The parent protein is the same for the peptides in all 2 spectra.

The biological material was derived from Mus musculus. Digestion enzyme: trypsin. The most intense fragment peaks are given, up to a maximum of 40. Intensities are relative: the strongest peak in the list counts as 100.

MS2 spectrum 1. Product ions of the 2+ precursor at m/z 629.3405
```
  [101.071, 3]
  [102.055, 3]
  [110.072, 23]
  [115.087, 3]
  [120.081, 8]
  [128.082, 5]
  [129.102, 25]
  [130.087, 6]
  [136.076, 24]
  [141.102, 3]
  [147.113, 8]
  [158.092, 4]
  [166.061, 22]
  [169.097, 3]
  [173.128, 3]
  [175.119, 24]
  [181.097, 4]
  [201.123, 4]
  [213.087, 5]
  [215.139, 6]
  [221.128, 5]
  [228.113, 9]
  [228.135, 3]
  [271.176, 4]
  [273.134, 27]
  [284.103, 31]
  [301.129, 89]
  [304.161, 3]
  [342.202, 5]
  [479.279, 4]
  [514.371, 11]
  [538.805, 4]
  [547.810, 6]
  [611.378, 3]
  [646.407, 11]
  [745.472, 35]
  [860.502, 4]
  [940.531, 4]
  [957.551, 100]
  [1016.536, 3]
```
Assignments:
- 175.119: y1 +R
- 646.407: y5
- 745.472: y6 +V
- 860.502: y7 +D
- 957.551: y8 +P
- 479.279: y8++
- 547.810: y9++ +H
- 301.129: b2 +YH
- 158.092: y1-NH3
- 940.531: y8-NH3
- 538.805: y9-H2O++
- 273.134: a2
- 213.087: int. PD
- 110.072: Imm-H
- 120.081: Imm-F
- 136.076: Imm-Y
Matches:
1. YHPDVPFVKR (confidence 99%)

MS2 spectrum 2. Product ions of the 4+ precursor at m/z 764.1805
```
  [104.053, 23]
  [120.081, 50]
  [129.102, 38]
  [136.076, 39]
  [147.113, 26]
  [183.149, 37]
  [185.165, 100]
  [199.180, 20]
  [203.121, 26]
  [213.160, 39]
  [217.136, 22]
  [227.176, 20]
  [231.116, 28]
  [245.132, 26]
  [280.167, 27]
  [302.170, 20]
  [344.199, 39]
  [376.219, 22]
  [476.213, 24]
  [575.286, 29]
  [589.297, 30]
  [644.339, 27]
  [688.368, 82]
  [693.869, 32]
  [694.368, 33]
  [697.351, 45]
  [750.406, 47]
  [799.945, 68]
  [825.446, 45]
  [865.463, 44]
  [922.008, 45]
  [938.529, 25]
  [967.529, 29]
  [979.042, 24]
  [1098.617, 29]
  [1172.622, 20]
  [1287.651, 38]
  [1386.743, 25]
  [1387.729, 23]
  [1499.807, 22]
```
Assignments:
- 147.113: y1 +K
- 376.219: y3 +TQ
- 697.351: y6 +GTY
- 825.446: y7 +K
- 938.529: y8 +I
- 1172.622: y10 +SF
- 1287.651: y11 +D
- 644.339: y11++
- 1386.743: y12 +V
- 693.869: y12++
- 1499.807: y13 +L
- 750.406: y13++
- 799.945: y14++ +V
- 865.463: y15++ +M
- 922.008: y16++ +I
- 213.160: b2 +VI
- 589.297: b6
- 688.368: b7 +V
- 1098.617: b11
- 129.102: y1-H2O
- 967.529: b10-H2O
- 185.165: a2
- 199.180: int. IL-CO
- 203.121: int. MV-CO
- 217.136: int. IM-CO
- 227.176: int. IL
- 231.116: int. MV
- 245.132: int. IM
- 344.199: int. IMV
- 104.053: Imm-M
- 120.081: Imm-F
- 136.076: Imm-Y
- 694.368: y12++ 13C
Matches:
1. VIGDFGVPISILIMVLVDSFIKGTYTQK (confidence 99%)

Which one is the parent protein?
Band 3 anion transport protein (Slc4a1, P04919).

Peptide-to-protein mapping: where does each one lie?
VIGDFGVPISILIMVLVDSFIKGTYTQK (622-649), YHPDVPFVKR (836-845).

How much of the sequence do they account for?
A total of 38 of 929 residues (4%).